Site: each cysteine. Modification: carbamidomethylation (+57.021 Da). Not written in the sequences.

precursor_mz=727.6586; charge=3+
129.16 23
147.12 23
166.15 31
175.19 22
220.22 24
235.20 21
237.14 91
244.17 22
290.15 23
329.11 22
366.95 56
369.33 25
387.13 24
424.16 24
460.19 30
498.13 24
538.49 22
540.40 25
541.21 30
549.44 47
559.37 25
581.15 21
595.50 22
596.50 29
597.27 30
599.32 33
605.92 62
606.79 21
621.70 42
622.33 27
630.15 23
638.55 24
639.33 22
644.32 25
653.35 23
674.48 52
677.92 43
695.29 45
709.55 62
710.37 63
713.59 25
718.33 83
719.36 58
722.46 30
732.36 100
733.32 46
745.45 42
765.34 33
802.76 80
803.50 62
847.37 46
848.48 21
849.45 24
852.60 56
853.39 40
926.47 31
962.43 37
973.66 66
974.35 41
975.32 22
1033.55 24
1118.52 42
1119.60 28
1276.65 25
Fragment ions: 732.36 = y6 | 802.76 = y16++ | 366.95 = y6++ | 852.60 = y17++ | 674.48 = y13++ | 733.32 = y6 M+1 | 847.37 = y7 | 1118.52 = y10 | 745.45 = y15++ | 962.43 = y8 | 460.19 = b5-H2O | 1119.60 = y10 M+1 | 369.33 = y3 | 1276.65 = y12 | 498.13 = y4 | 424.16 = y7++ | 595.50 = y11++ | 175.19 = y1 | 848.48 = y7 M+1
Peptide: GDGTFVDAAASAGVDDPHQ[Deamidated]HGR
Confidence: 0.98
Next best: none
Chemical formula: C90H133N29O35; Monoisotopic mass: 2179.9519 Da; Intensity explained: 33%; Backbone bonds with an ion: 13 of 21

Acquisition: Species: Homo sapiens. Experimental condition: material: cerebrospinal fluid. Digested with trypsin. Precursors were fragmented using HCD; instrument: Orbitrap Fusion Lumos. Low-resolution MS/MS; allow 0.5 m/z on fragment masses.